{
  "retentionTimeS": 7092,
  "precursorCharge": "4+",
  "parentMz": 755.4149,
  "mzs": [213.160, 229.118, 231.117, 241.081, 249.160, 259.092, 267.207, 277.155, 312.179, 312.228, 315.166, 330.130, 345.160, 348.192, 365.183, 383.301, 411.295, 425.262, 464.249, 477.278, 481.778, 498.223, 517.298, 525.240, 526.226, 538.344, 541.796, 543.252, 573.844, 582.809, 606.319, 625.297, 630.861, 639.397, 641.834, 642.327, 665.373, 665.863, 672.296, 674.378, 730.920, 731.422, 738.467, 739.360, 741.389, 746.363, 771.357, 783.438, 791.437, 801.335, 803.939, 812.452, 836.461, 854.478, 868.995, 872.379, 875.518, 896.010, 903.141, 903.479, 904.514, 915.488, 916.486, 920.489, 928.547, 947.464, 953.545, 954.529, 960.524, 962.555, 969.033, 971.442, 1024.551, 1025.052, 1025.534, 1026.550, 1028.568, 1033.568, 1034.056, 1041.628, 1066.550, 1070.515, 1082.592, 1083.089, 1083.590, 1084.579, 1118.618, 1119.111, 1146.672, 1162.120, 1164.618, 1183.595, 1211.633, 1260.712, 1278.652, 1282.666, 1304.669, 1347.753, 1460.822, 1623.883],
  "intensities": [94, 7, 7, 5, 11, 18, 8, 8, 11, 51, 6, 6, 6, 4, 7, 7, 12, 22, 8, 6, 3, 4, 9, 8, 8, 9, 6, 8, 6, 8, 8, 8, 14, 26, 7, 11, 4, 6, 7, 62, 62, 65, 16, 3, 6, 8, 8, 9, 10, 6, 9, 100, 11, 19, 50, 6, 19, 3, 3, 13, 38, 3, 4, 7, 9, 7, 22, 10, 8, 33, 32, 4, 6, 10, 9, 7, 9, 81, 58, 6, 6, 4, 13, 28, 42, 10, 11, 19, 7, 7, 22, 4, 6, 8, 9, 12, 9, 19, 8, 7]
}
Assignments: 312.179 is y2 | 425.262 is y3 | 538.344 is y4 | 639.397 is y5 | 738.467 is y6 | 875.518 is y7 | 962.555 is y8 | 481.778 is y8²⁺ | 517.298 is y9²⁺ | 1146.672 is y10 | 573.844 is y10²⁺ | 1260.712 is y11 | 630.861 is y11²⁺ | 1347.753 is y12 | 674.378 is y12²⁺ | 1460.822 is y13 | 730.920 is y13²⁺ | 1623.883 is y14 | 812.452 is y14²⁺ | 868.995 is y15²⁺ | 904.514 is y16²⁺ | 969.033 is y17²⁺ | 1033.568 is y18²⁺ | 1083.089 is y19²⁺ | 1118.618 is y20²⁺ | 1162.120 is y21²⁺ | 1304.669 is y25²⁺ | 903.141 is y26³⁺ | 213.160 is b2 | 312.228 is b3 | 411.295 is b4 | 783.438 is b9 | 854.478 is b10 | 953.545 is b11 | 1082.592 is b12 | 1211.633 is b13 | 1282.666 is b14 | 665.373 is y12-H2O²⁺ | 665.863 is y12-NH3²⁺ | 803.939 is y14-NH3²⁺ | 896.010 is y16-NH3²⁺ | 960.524 is y17-NH3²⁺ | 1024.551 is y18-H2O²⁺ | 1025.052 is y18-NH3²⁺ | 836.461 is b10-H2O | 383.301 is a4 | 229.118 is int(VE) | 241.081 is int(EE-H2O) | 249.160 is int(LY-CO) | 259.092 is int(EE) | 277.155 is int(LY) | 315.166 is int(LSN) | 330.130 is int(EEA) | 348.192 is int(ALY) | 731.422 is y13²⁺ isotope | 1083.590 is y19²⁺ isotope | 1119.111 is y20²⁺ isotope
Candidate peptides:
1. VLVVGGGNSAVEEALYLSNLASHVTIIHR, probability 99%
Formula: C134H220N38O41
Calculated mass: 3017.6298 Da
Mass error: +0.2 ppm
Matched intensity: 76%
Bond coverage: 23 of 28
Precursor neutral mass: 3017.630 Da
Order not fixed by the main ion series: V1-L2, G5-N8, H28-R29

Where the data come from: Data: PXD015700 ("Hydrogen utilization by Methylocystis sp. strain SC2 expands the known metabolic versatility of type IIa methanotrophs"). Origin (species): Methylocystis hydrogenophila. Conditions of this sample: strain: SC2; material: cells. Digestion enzyme: trypsin. Data acquired on Q Exactive.